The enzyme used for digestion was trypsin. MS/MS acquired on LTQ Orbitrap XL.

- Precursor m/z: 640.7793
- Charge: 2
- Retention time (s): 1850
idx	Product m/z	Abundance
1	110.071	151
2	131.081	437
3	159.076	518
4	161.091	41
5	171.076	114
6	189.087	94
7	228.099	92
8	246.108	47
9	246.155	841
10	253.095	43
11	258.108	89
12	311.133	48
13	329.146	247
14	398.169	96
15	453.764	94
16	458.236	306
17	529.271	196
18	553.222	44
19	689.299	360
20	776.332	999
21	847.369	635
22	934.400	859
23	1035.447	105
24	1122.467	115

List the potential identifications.
SASTSASC[Carbamidomethyl]APDAR
P(correct): 99%
Also possible: none

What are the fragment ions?
246.155 = y2, 458.236 = y4, 529.271 = y5, 689.299 = y6, 776.332 = y7, 847.369 = y8, 934.400 = y9, 1035.447 = y10, 159.076 = b2, 246.108 = b3, 228.099 = b3-H2O, 329.146 = b4-H2O, 131.081 = a2, 161.091 = internal ST-CO, 171.076 = internal ST-H2O, 189.087 = internal ST